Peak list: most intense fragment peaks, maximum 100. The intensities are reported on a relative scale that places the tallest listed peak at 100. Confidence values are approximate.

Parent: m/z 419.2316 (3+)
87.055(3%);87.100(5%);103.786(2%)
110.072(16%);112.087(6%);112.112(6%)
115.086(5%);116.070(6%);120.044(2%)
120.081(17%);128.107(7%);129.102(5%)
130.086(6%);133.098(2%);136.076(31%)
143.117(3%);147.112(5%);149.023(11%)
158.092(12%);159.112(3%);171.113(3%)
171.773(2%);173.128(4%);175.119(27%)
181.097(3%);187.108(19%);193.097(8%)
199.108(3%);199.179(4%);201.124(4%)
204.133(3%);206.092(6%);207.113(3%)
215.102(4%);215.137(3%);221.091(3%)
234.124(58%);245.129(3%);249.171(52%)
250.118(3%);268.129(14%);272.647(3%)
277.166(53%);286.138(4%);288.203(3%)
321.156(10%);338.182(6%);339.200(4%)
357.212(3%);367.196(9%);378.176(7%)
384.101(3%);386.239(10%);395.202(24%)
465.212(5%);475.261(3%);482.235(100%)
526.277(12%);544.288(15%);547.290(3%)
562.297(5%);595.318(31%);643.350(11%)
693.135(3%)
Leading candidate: [+26.0157]-IHPTSVISGYR
Match probability: 85%
Mods: an acetaldehyde adduct on the N-terminus; Theoretical neutral mass: 1254.6721 Da; Precursor error: +0.7 ppm; Matched intensity: 69%; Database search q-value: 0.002; Species: Mus musculus; Precursor neutral mass: 1254.673 Da; Stretches of unproven order: I1-H2, P3-T4
Annotation: y4+ = 482.235; b2+ = 277.166; a2+ = 249.171; immonium Y = 136.076; y5+ = 595.318; y1+ = 175.119; y3+ = 395.202; SV internal = 187.108; immonium H = 110.072; b5-H2O+ = 544.288; PTS-H2O internal = 268.129; y1-NH3+ = 158.092; b6-H2O+ = 643.350; y2-NH3+ = 321.156; GY-CO internal = 193.097; y3-NH3+ = 378.176; a1+ = 112.112; y2+ = 338.182; immonium R-NH3 = 112.087; y4-NH3+ = 465.212; b5+ = 562.297; IS-CO internal = 173.128; PTS internal = 286.138; IS internal = 201.124; b4+ = 475.261; PT internal = 199.108; VISG internal = 357.212; GY internal = 221.091; PT-CO internal = 171.113; b5-H2O++ = 272.647; PT-H2O internal = 181.097; SV-CO internal = 159.112

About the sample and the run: Sample from Mus musculus. The sample: material: testis; genotype: wild type; extract: PDCD5 immunoprecipitate. Peptides were produced with trypsin as the protease. Instrument for these spectra: Q Exactive Plus. Charge deconvolution was applied to those fragments whose charge was readable.